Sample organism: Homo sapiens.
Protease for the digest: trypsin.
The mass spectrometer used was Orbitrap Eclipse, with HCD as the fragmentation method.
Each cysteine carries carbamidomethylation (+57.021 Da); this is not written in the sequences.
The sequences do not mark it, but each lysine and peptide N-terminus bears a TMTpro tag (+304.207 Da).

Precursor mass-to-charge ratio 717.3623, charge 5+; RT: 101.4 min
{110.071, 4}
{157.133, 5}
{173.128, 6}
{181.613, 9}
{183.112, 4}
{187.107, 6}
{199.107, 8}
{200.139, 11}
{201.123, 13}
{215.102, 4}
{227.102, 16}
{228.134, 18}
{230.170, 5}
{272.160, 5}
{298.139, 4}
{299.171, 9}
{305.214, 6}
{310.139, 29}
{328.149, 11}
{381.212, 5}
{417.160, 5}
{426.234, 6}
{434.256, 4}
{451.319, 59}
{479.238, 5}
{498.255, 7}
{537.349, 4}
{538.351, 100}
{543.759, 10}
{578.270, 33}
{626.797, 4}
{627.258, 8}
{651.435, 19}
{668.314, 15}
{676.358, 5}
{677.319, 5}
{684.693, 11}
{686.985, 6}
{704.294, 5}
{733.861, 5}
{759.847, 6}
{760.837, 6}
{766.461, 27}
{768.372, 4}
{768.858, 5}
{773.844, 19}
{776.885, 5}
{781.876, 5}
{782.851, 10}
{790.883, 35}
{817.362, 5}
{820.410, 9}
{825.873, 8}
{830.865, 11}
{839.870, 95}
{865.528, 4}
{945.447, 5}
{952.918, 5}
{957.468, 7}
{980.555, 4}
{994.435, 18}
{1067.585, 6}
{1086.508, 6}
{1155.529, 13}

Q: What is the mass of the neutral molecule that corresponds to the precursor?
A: (m/z − 1.00728) × 5 = 3581.775 Da.

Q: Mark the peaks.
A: y1+ +K 451.319; y2+ +S 538.351; y3+ +L 651.435; y4+ +D 766.461; y5+ +V 865.528; y6+ +D 980.555; y7+ +S 1067.585; b1+ +E 434.256; b3+ +NQ 676.358; b5+ +GS 820.410; b6+ +H 957.468; b6++ 479.238; b7+ +E 1086.508; b7++ 543.759; b8++ +S[Phospho] 627.258; b11++ +PTL 782.851; b12++ +N 839.870; b14++ +PE 952.918; b8-H3PO4+ 1155.529; b8-H3PO4++ 578.270; b9-H3PO4++ 626.797; b10-H3PO4++ 677.319; b11-H3PO4++ 733.861; b11-H2O++ 773.844; b12-H3PO4++ 790.883; b12-H2O++ 830.865; b15-H2O++ 994.435; TV-CO internal 173.128; TV-H2O internal 183.112; DV-CO internal 187.107; PT internal 199.107; LN-CO internal 200.139; TV internal 201.123; DV internal 215.102; PE internal 227.102; LN internal 228.134; TVA internal 272.160; AIN internal 299.171; PET-H2O internal 310.139; PET internal 328.149; SDVD internal 417.160; PTLN internal 426.234; PETVA internal 498.255; Imm-H 110.071; intact tag 305.214

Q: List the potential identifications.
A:
* ENQGSHES[Phospho]PTLNPETVAINLSDVDLSK	99%

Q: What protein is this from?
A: Tumor necrosis factor receptor superfamily member 6 (FAS, P25445), residues 205 to 231.